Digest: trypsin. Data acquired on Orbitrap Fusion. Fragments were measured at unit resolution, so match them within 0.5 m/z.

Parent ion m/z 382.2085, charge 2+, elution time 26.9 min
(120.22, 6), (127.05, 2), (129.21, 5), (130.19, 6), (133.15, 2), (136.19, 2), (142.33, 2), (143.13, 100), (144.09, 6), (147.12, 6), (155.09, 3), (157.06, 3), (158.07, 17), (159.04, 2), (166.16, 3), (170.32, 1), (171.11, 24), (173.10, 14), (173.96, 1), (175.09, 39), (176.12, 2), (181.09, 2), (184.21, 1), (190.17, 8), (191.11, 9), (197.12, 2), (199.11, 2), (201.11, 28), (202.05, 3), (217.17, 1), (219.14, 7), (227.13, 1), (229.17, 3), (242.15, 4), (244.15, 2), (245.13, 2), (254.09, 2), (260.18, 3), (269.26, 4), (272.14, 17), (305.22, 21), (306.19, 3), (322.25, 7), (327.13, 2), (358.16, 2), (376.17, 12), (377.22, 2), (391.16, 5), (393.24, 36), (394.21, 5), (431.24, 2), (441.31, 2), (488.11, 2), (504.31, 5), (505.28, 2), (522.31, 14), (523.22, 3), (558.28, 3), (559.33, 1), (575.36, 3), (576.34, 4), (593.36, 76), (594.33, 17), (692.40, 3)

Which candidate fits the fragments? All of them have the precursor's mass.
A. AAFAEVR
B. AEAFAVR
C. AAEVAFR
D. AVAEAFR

AVAEAFR, option D.

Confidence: 0.99
Annotation:
  175.09 y1+ +R
  322.25 y2+ +F
  393.24 y3+ +A
  522.31 y4+ +E
  593.36 y5+ +A
  692.40 y6+ +V
  171.11 b2+ +AV
  242.15 b3+ +A
  158.07 y1-NH3+
  305.22 y2-NH3+
  376.17 y3-NH3+
  504.31 y4-H2O+
  575.36 y5-H2O+
  576.34 y5-NH3+
  143.13 a2+
  120.22 F immonium
  377.22 y3-NH3+ iso1
  394.21 y3+ iso1
  523.22 y4+ iso1
  594.33 y5+ iso1